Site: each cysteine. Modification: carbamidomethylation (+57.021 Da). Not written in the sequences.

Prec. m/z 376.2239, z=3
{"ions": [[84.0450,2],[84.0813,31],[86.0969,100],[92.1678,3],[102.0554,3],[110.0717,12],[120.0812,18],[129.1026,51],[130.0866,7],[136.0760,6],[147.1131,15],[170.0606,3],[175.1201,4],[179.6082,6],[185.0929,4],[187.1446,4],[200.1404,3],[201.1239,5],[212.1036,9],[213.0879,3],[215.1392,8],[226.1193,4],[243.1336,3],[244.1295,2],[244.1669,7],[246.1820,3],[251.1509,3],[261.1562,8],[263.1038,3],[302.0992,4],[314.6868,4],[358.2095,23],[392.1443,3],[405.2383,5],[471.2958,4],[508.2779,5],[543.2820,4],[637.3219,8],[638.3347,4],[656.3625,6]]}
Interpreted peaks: 84.0450 [imm. E-H2O]; 84.0813 [imm. K-NH3]; 86.0969 [imm. L/I]; 102.0554 [imm. E]; 129.1026 [y_1-H2O]; 130.0866 [y_1-NH3]; 147.1131 [y_1]; 179.6082 [y_3²⁺]; 212.1036 [int(PN)]; 244.1295 [y_2-NH3]; 261.1562 [y_2]; 302.0992 [int(DEG)]; 358.2095 [y_3]; 471.2958 [y_4]; 543.2820 [b_5]; 656.3625 [b_6]
First choice: LKDEGLLPNK (near certain)
Mass error: +9.3 ppm
Intensity explained: 69%
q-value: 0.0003
From protein: Leucine carboxyl methyltransferase 1 (Lcmt1, A2RTH5)
Protein positions: 106-115
Species: Mus musculus
Observed mass: 1125.650 Da

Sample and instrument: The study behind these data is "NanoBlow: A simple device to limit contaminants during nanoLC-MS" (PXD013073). In terms of species, the sample is from Mus musculus. The sample: material: brain tryptic digest; dose: 100 ng peptide injected. Digestion enzyme: trypsin. Note that the data were acquired on Q Exactive with HCD fragmentation.